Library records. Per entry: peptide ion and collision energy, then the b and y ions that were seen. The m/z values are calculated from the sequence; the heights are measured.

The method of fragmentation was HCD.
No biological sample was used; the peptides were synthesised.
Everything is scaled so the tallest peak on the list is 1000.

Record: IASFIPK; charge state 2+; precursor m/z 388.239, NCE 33
147.113: 764 (y1) | 185.128: 372 (b2) | 244.166: 171 (y2) | 272.160: 42 (b3) | 504.318: 121 (y4) | 591.350: 1000 (y5)

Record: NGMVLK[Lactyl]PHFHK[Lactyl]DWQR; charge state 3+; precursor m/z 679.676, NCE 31
172.072: 508 (b2) | 175.119: 142 (y1) | 245.132: 10 (y3^2+) | 303.112: 592 (b3) | 303.178: 15 (y2) | 402.181: 90 (b4) |
489.257: 250 (y3) | 515.265: 15 (b5) | 544.767: 43 (y7^2+) | 604.284: 85 (y4) | 613.297: 255 (y8^2+) | 617.313: 16 (b10^2+) |
661.823: 1000 (y9^2+) | 761.881: 260 (y10^2+) | 804.400: 113 (y5) | 818.423: 435 (y11^2+) | 867.957: 409 (y12^2+) | 933.478: 37 (y13^2+) |
941.459: 181 (y6) | 961.988: 53 (y14^2+) | 1088.527: 233 (y7) | 1096.561: 16 (b9) | 1225.586: 60 (y8) | 1322.639: 301 (y9) |
1522.755: 19 (y10)

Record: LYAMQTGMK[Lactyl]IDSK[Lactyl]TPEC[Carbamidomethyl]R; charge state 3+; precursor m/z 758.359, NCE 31
175.119: 1000 (y1) | 277.155: 310 (b2) | 348.192: 429 (b3) | 475.224: 23 (y7^2+) | 662.293: 7 (y5) | 708.339: 105 (b6) |
765.360: 122 (b7) | 833.892: 28 (y13^2+) | 862.409: 28 (y6) | 896.400: 270 (b8) | 1096.517: 72 (b9) | 1177.552: 15 (y9) |
1209.601: 48 (b10) | 1324.628: 7 (b11) | 1377.668: 9 (y10)

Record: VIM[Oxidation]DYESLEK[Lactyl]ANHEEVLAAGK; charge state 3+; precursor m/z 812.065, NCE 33
147.113: 742 (y1) | 204.134: 944 (y2) | 213.160: 770 (b2) | 275.171: 1000 (y3) | 346.208: 919 (y4) | 360.195: 333 (b3) |
459.293: 437 (y5) | 475.222: 213 (b4) | 477.256: 100 (y9^2+) | 558.361: 214 (y6) | 569.796: 96 (y11^2+) | 669.854: 217 (y12^2+) |
687.404: 136 (y7) | 734.376: 368 (y13^2+) | 790.918: 343 (y14^2+) | 816.446: 310 (y8) | 834.434: 826 (y15^2+) | 898.955: 594 (y16^2+) |
953.505: 264 (y9) | 980.487: 529 (y17^2+) | 1038.000: 366 (y18^2+) | 1067.548: 569 (y10) | 1080.512: 257 (b18^2+) | 1111.518: 521 (y19^2+) |
1138.585: 510 (y11) | 1338.701: 389 (y12) | 1467.744: 277 (y13) | 1667.860: 158 (y15)

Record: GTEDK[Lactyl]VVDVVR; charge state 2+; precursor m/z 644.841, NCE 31
159.076: 217 (b2) | 175.119: 323 (y1) | 274.187: 193 (y2) | 288.119: 38 (b3) | 294.179: 7 (y5^2+) | 373.256: 323 (y3) |
403.146: 67 (b4) | 443.771: 43 (y7^2+) | 488.283: 459 (y4) | 508.251: 15 (b9^2+) | 565.806: 14 (y9^2+) | 587.351: 1000 (y5) |
603.262: 128 (b5) | 616.330: 10 (y10^2+) | 686.420: 892 (y6) | 702.330: 54 (b6) | 801.399: 7 (b7) | 886.536: 297 (y7) |
916.426: 6 (b8) | 1001.563: 485 (y8) | 1130.605: 198 (y9)

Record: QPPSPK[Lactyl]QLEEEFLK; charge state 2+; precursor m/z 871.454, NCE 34
147.113: 536 (y1) | 226.119: 112 (b2) | 260.197: 343 (y2) | 323.171: 78 (b3) | 407.265: 370 (y3) | 507.256: 139 (b5) |
536.308: 156 (y4) | 665.350: 296 (y5) | 666.856: 877 (y10^2+) | 758.898: 161 (y12^2+) | 794.393: 331 (y6) | 807.425: 104 (y13^2+) |
907.477: 486 (y7) | 1035.536: 406 (y8) | 1235.652: 193 (y9) | 1332.705: 1000 (y10) | 1419.737: 197 (y11) | 1516.789: 930 (y12)